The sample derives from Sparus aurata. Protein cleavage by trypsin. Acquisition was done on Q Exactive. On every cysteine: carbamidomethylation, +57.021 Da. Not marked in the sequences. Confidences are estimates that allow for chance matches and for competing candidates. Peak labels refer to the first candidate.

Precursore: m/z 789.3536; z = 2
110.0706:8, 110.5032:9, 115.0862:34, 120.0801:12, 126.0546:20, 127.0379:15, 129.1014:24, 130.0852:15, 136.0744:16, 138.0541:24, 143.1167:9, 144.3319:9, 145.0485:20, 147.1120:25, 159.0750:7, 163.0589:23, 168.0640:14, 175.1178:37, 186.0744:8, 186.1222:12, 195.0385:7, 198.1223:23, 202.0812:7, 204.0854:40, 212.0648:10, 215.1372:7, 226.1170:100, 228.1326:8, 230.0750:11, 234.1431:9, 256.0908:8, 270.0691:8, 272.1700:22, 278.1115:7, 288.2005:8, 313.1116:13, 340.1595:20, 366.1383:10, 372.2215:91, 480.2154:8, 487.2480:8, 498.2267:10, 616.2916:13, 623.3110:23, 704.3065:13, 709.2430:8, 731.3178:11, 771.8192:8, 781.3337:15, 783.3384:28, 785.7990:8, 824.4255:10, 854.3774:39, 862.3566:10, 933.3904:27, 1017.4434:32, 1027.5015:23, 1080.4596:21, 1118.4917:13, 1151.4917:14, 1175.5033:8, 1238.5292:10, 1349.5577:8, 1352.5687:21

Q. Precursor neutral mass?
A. It is 1576.693 Da, since (m/z − 1.00728) × 2 gives that value.

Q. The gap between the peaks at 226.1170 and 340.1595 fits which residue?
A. The gap comes to 114.0425. The residue that fits is asparagine (N), residue mass 114.0429.

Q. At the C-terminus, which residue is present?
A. The residue is lysine (K).

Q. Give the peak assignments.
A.
147.1120 y1
372.2215 y3
487.2480 y4
616.2916 y5
731.3178 y6
862.3566 y7
933.3904 y8
1080.4596 y9
1151.4917 y10
1238.5292 y11
1352.5687 y12
226.1170 b2
340.1595 b3
498.2267 b5
129.1014 y1-18
130.0852 y1-17
480.2154 b5-18
198.1223 a2
120.0801 imm F

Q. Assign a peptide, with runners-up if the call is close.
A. PQNSAFAMDEDPQK
ID confidence: almost certain, 99%

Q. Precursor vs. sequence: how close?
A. Error in ppm: +6.3 (calculated m/z 789.3487).

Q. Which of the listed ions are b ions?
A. b2, b3 and b5.